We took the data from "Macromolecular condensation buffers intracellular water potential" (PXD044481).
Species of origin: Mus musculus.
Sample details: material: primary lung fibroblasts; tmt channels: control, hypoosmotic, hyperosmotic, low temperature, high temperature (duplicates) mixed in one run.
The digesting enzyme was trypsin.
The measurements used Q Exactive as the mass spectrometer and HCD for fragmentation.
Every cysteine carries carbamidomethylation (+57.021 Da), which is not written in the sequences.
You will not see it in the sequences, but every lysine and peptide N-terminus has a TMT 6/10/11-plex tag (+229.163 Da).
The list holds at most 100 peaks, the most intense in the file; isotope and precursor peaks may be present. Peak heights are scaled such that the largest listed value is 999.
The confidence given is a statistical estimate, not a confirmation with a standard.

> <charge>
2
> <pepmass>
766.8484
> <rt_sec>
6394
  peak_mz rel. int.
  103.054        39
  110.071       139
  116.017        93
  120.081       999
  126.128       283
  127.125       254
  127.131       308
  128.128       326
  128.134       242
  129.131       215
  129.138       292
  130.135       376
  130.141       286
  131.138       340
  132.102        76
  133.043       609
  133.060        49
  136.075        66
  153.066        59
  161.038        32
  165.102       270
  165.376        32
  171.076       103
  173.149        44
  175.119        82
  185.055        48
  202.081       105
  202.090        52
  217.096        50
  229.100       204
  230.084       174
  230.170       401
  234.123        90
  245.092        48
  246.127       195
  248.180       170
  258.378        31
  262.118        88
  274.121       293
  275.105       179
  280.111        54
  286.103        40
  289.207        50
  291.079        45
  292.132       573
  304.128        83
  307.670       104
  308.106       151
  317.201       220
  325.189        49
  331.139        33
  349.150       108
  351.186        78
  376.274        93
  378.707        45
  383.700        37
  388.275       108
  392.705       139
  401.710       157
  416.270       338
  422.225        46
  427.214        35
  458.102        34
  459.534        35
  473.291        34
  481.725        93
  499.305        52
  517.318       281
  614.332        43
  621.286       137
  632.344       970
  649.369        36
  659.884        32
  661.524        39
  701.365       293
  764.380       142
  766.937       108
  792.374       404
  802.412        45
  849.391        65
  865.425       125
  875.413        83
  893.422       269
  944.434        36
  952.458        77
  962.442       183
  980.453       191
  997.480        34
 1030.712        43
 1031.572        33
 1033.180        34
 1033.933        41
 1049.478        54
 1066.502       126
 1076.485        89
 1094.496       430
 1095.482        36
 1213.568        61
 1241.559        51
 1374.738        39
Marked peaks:
120.081 → Imm-F
126.128 → reporter ion
127.125 → reporter ion
127.131 → reporter ion
128.128 → reporter ion
128.134 → reporter ion
129.131 → reporter ion
129.138 → reporter ion
130.135 → reporter ion
130.141 → reporter ion
131.138 → reporter ion
132.102 → y1
133.043 → Imm-C(cam)
202.081 → SN internal
230.170 → whole tag
234.123 → NF-CO internal
262.118 → NF internal
274.121 → y2-H2O
280.111 → FC-CO internal
289.207 → a1
292.132 → y2
308.106 → FC internal
317.201 → b1
331.139 → SNF-H2O internal
349.150 → SNF internal
388.275 → a2
416.270 → b2
499.305 → b3-H2O
517.318 → b3
614.332 → b4-H2O
632.344 → b4
764.380 → a5
792.374 → b5
865.425 → a6
875.413 → b6-H2O
893.422 → b6
952.458 → a7
962.442 → b7-H2O
980.453 → b7
1066.502 → a8
1076.485 → b8-H2O
1094.496 → b8
1213.568 → a9
1241.559 → b9
Sequence: SVTDCTSNFCL
Match probability: 0.99
Next best: -
Modifications: only the fixed ones | Molecular formula: C60[13C]4H102N15[15N]O23S2 | Theoretical neutral mass: 1531.6850 Da | Precursor error: -1.8 ppm | Bonds covered: 10 of 10 | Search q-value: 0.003 | From protein: Serotransferrin (TF, Q29443) | Species: Bos taurus